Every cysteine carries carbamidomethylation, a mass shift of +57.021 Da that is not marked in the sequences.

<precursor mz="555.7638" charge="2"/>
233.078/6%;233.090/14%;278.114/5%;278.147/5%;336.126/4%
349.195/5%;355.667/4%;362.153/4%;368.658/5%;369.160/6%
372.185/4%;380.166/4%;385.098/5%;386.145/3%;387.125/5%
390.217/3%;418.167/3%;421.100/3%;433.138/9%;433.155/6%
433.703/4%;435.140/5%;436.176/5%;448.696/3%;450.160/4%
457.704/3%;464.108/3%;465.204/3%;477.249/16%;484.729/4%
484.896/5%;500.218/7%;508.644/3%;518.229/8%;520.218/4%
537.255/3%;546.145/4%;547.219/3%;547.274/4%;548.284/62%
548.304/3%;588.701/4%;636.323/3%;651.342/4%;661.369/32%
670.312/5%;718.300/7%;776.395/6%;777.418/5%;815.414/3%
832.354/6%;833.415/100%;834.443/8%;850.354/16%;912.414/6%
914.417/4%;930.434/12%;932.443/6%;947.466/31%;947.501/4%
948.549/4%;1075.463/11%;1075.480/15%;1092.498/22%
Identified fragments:
mz,ion
349.195,y3
477.249,y4
548.284,y5
661.369,y6
776.395,y7
833.415,y8
947.466,y9
278.114,b2
450.160,b4
815.414,y8-18
930.434,y9-17
433.138,b4-17
Assignment: YNGDIAQAMK
Estimated probability: 99%
Mods: none; Molecular formula: C47H75N13O16S; Monoisotopic mass: 1109.5175 Da; Precursor mass error: -4.0 ppm; Bonds covered: 7 of 9; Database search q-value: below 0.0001; From protein: Putrescine-binding periplasmic protein (CCNA_03239, A0A0H3CBV6); Position in protein: 249-258; Organism: Caulobacter vibrioides; Precursor neutral mass: 1109.513 Da; Peptide ends: one end was not made by the enzyme; Order not fixed by the main ion series: A8-K10

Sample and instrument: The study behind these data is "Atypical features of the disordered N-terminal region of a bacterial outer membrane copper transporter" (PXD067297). The biological material was derived from Caulobacter vibrioides NA1000. Sample details: strain: NA1000; medium: PYE. Cleavage enzyme: trypsin. These spectra were measured on timsTOF Pro.